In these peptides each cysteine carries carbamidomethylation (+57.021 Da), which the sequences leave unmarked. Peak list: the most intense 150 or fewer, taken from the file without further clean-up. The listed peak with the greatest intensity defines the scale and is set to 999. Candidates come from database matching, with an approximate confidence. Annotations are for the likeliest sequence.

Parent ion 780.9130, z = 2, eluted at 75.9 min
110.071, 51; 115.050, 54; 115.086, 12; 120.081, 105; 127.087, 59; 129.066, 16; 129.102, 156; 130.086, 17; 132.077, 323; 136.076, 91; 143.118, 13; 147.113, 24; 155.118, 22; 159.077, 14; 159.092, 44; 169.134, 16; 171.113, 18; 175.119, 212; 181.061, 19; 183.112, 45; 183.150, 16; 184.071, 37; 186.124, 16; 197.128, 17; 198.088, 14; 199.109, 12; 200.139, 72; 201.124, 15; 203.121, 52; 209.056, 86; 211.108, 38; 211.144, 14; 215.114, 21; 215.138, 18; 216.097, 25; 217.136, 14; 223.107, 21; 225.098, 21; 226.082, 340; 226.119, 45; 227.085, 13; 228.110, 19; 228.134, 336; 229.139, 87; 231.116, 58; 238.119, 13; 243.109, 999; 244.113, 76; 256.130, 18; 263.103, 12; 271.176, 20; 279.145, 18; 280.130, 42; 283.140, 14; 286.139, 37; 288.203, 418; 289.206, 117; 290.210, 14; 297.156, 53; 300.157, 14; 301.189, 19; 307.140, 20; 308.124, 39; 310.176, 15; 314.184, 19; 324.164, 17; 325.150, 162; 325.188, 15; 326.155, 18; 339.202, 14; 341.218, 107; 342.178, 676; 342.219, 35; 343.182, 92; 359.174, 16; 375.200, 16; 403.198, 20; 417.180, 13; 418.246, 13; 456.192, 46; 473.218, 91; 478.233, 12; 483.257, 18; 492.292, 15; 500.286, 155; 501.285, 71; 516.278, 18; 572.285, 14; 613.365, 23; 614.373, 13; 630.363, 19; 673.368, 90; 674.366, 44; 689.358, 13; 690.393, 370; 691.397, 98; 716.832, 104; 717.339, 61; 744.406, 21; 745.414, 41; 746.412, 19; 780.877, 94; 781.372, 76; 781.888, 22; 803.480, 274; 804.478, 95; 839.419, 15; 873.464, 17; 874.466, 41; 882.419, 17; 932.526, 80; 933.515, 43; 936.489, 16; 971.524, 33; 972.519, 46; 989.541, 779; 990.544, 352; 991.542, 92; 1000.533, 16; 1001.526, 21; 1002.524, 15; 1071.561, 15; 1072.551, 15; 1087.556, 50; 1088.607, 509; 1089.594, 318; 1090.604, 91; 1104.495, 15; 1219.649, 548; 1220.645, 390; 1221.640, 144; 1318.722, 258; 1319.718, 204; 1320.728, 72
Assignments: y1 +R 175.119, y2 +L 288.203, y4 +GF 492.292, y6 +PT 690.393, y7 +L 803.480, y8 +E 932.526, y9 +G 989.541, y10 +V 1088.607, y11 +M 1219.649, y12 +V 1318.722, b2 +NQ 243.109, b3 +V 342.178, b4 +M 473.218, b5 +V 572.285, y2-NH3 271.176, y3-NH3 418.246, y6-NH3 673.368, y9-H2O 971.524, y9-NH3 972.519, b2-H2O 225.098, b2-NH3 226.082, b3-H2O 324.164, b3-NH3 325.150, b4-NH3 456.192, a2 215.114, a3 314.184, internal TG 159.077, internal PT-CO 171.113, internal LP-CO 183.150, internal PT 199.109, internal VM-CO 203.121, internal LP 211.144, internal VM 231.116, internal PTG-H2O 238.119, internal PTG 256.130, internal VGE 286.139, internal GEL 300.157, internal QVM 359.174, internal PTGF 403.198, internal MVGE 417.180, internal PTGFL 516.278, imm(F) 120.081, b2-NH3 13C 227.085, b2 13C 244.113, y2 13C 289.206, y2 13C2 290.210, b3-NH3 13C 326.155, b3 13C 343.182, y6-NH3 13C 674.366, y6 13C 691.397, y7 13C 804.478, y9 13C 990.544, y9 13C2 991.542, y11 13C 1220.645, y11 13C2 1221.640, y12 13C 1319.718, y12 13C2 1320.728
Potential peptides:
1) NQVMVGELPTGFLR (high)
Chemical formula: C69H113N19O20S
Calculated mass: 1559.8130 Da
Mass error: -1.0 ppm
Matched intensity: 69%
Probably co-isolated: LNLMSQQMIPDLR (2+, m/z 779.91): b2 228.134, b3 341.218, y4 500.286, y5 613.365, y6 744.406, y9 1087.556

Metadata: Species sampled: Dreissena polymorpha. Cleavage enzyme: trypsin. What were the spectra measured on? Q Exactive HF.